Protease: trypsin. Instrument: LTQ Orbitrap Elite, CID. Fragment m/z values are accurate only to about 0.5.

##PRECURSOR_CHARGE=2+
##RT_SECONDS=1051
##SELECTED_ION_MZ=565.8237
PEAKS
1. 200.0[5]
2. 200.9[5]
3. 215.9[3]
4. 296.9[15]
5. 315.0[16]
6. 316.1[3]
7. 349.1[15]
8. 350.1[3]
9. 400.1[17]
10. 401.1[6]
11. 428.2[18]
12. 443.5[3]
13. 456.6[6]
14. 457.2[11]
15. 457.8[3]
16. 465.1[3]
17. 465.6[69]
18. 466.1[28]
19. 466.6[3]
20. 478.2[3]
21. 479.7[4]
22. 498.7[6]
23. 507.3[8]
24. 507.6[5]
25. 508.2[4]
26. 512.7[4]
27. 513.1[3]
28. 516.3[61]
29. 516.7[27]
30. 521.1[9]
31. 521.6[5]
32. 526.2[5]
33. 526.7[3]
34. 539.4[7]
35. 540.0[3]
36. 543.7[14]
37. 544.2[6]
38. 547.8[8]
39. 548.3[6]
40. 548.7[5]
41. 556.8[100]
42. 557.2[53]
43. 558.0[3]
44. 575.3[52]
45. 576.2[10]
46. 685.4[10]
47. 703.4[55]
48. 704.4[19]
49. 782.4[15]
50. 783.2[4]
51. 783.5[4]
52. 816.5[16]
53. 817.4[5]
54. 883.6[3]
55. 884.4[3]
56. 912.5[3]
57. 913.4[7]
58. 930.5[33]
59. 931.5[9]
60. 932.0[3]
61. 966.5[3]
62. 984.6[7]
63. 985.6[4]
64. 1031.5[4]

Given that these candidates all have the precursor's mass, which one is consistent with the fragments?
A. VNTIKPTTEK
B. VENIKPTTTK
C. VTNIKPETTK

VTNIKPETTK, option C. Ion matches (b and y): 10 for A, 8 for B and 16 for C.

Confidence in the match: high, 99%
Peak assignments:
* 556.8 = prec-H2O^2
* 465.6 = y_8^2
* 516.3 = y_9^2
* 703.4 = y_6
* 575.3 = y_5
* 930.5 = y_8
* 704.4 = y_6+i
* 428.2 = b_4
* 816.5 = y_7
* 315.0 = b_3
* 349.1 = y_3
* 782.4 = b_7
* 576.2 = y_5+i
* 685.4 = y_6-H2O
* 931.5 = y_8+i
* 913.4 = y_8-NH3
* 984.6 = b_9
* 817.4 = y_7+i
* 985.6 = b_9+i
* 1031.5 = y_9
* 966.5 = b_9-H2O
* 883.6 = b_8
* 912.5 = y_8-H2O
* 478.2 = y_4
* 350.1 = y_3+i